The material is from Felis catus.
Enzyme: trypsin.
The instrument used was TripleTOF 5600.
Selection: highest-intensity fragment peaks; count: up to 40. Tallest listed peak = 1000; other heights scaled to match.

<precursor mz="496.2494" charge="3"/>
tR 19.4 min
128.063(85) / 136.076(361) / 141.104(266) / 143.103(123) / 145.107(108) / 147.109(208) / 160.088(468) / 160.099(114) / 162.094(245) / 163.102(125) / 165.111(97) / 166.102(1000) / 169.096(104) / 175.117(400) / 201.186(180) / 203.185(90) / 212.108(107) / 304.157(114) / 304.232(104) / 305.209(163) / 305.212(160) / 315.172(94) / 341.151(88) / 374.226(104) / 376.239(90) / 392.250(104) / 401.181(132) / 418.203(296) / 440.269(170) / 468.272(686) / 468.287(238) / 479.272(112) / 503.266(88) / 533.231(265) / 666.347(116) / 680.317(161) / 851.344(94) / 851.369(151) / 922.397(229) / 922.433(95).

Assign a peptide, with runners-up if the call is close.
[iTRAQ8plex]-YPAGNFDNER
Chance of being right: 90%

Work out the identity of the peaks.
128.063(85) unknown / 136.076(361) imm Y / 141.104(266) unknown / 143.103(123) unknown / 145.107(108) unknown / 147.109(208) unknown / 160.088(468) unknown / 160.099(114) unknown / 162.094(245) unknown / 163.102(125) unknown / 165.111(97) unknown / 166.102(1000) unknown / 169.096(104) unknown / 175.117(400) y1 / 201.186(180) unknown / 203.185(90) unknown / 212.108(107) unknown / 304.157(114) y2 / 304.232(104) unknown / 305.209(163) unknown / 305.212(160) whole tag / 315.172(94) unknown / 341.151(88) unknown / 374.226(104) unknown / 376.239(90) unknown / 392.250(104) unknown / 401.181(132) y3-NH3 / 418.203(296) y3 / 440.269(170) unknown / 468.272(686) b1 / 468.287(238) unknown / 479.272(112) unknown / 503.266(88) unknown / 533.231(265) y4 / 666.347(116) unknown / 680.317(161) unknown / 851.344(94) unknown / 851.369(151) y7 / 922.397(229) y8 / 922.433(95) unknown.

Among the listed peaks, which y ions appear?
y1, y2, y3, y4, y7 and y8.